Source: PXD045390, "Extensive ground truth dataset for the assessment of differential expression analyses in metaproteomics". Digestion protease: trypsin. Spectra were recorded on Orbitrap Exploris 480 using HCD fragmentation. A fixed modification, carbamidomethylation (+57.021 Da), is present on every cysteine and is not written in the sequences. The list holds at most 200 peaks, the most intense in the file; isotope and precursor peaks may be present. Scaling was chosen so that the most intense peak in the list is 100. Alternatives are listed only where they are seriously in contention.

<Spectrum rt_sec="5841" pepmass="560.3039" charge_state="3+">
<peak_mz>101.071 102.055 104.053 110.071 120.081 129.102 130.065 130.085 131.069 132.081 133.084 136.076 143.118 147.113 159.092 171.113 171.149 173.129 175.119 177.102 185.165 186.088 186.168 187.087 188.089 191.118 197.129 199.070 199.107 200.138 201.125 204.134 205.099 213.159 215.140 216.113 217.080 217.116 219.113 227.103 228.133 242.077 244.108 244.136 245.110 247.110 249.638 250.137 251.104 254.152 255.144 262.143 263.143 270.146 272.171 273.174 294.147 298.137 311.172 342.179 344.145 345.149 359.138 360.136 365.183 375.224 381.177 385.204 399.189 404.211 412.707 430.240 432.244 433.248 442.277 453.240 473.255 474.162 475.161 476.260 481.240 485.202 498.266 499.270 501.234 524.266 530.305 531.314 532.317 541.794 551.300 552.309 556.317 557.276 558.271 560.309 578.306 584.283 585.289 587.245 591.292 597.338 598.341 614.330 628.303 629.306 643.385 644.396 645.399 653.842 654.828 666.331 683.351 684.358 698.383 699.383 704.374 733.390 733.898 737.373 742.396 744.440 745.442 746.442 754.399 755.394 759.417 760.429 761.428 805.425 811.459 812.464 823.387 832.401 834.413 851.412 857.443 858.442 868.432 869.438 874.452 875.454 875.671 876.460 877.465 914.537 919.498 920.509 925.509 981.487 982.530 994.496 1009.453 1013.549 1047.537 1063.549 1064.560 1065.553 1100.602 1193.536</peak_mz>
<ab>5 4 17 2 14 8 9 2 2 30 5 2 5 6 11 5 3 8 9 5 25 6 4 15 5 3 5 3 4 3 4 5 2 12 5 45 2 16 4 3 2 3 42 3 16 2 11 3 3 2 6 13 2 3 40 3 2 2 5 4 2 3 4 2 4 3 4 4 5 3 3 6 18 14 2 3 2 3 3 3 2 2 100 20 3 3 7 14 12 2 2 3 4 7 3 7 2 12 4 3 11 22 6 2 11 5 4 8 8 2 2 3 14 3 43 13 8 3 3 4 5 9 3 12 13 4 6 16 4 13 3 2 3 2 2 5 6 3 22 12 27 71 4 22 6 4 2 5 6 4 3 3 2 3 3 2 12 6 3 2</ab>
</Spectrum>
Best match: MPLNQVANITVPEPR
Chance of being right: 99%
Close rivals: nothing close
Modified residues: none; Formula: C73H123N21O22S; Calculated mass: 1677.8872 Da; Precursor mass error: +1.6 ppm; Intensity explained: 32%; Stretches of unproven order: M1-L3, N4-Q5, P12-E13
Labelled peaks: 101.071 Q immonium | 102.055 E immonium | 104.053 M immonium | 175.119 y1+ | 249.638 y4++ | 250.137 y4++ isotope | 255.144 y2-NH3+ | 272.171 y2+ | 273.174 y2+ isotope | 342.179 b3+ | 481.240 y4-NH3+ | 498.266 y4+ | 499.270 y4+ isotope | 584.283 b5+ | 585.289 b5+ isotope | 597.338 y5+ | 598.341 y5+ isotope | 666.331 b6-NH3+ | 683.351 b6+ | 684.358 b6+ isotope | 698.383 y6+ | 699.383 y6+ isotope | 737.373 b7-NH3+ | 754.399 b7+ | 811.459 y7+ | 812.464 y7+ isotope | 851.412 b8-NH3+ | 868.432 b8+ | 869.438 b8+ isotope | 925.509 y8+ | 1064.560 b10-H2O+
Probable second peptide in the scan: GWDDIVGIDK (2+), giving 147.113 y1+ | 244.108 b2+ | 375.224 y3+ | 432.244 y4+ | 474.162 b4+ | 531.314 y5+ | 587.245 b5+ | 644.396 y6+ | 874.452 y8+